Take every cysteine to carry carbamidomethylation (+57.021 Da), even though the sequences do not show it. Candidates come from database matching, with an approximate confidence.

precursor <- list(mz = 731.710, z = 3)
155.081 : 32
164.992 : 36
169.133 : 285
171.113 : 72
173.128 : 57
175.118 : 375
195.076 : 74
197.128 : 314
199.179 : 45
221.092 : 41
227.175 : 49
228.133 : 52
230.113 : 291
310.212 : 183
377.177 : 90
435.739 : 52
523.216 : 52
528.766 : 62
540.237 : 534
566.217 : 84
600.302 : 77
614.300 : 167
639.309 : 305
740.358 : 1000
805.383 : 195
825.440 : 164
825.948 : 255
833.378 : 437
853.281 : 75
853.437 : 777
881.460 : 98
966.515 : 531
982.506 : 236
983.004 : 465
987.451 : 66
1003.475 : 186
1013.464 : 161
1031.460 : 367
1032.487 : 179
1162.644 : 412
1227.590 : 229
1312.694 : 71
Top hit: TQGQEPGLPTPVIITVYSDR plus a sodium ion in place of a proton (+21.982 Da), site not determined (0.90)
From protein: Large ribosomal subunit protein uL11 (rplK, Q9HWC5)
Matched peaks: y(1) = 175.118 | y(3) = 377.177 | y(4) = 540.237 | y(5) = 639.309 | y(6) = 740.358 | y(7) = 853.437 | y(8) = 966.515 | y(10) = 1162.644 | y(18)++ = 982.506 | b(2) = 230.113 | b(5) = 566.217 | b(8) = 833.378 | b(10) = 1031.460 | b(12) = 1227.590 | y(4)-NH3 = 523.216 | y(16)-NH3++ = 881.460 | b(10)-H2O = 1013.464 | a(8) = 805.383 | a(10) = 1003.475 | internal PG = 155.081 | internal PV-CO = 169.133 | internal GL = 171.113 | internal PV = 197.128 | internal II-CO = 199.179 | internal II = 227.175 | internal PVI = 310.212 | y(18)++ iso1 = 983.004

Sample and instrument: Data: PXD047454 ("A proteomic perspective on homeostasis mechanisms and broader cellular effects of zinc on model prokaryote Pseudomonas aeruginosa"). The sample under study is from Pseudomonas aeruginosa PAO1. The digestion used trypsin. Which instrument? Q Exactive.